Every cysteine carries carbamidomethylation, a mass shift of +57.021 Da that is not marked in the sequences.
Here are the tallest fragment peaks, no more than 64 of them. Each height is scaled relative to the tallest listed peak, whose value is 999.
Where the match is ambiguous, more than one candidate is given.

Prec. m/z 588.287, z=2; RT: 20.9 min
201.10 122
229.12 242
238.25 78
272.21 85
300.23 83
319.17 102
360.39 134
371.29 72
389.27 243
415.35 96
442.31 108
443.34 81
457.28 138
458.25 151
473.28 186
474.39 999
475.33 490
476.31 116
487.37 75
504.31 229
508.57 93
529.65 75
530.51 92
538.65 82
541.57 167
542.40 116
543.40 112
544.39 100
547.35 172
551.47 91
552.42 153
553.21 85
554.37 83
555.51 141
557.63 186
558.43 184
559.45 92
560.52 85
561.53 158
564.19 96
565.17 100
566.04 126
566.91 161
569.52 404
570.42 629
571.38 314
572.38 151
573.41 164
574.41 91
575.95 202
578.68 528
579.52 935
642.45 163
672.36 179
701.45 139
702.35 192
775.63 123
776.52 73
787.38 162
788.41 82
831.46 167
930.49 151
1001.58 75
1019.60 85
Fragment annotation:
y6++	360.39
y8++ +VE	474.39
b2+ +VE	229.12
b4+ +VE	457.28
b9+	1001.58
y3-NH3+	371.29
y4-NH3+	458.25
y6-NH3+	702.35
y9-H2O++	529.65
a2+	201.10
a3+	300.23
b6+ or y6-H2O+	701.45
p-H2O++	579.52
Peptide: VEVEEDSRGR
Probability: 99%
Modified residues: none
Formula: C46H78N16O20
Calculated monoisotopic mass: 1174.5578 Da
Intensity explained: 29%
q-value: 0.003
Source protein: DNA gyrase subunit A (gyrA, P9WG47)
Species: Mycobacterium tuberculosis
Measured neutral mass: 1174.559 Da
Residues whose order the peaks leave open: V1-E2, V3-E4, E5-G9

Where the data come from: organism=Mycobacterium tuberculosis variant bovis BCG. Protease used: trypsin. Recorded on LTQ Orbitrap Velos Pro. Fragment masses are of low resolution, good to about 0.5 m/z.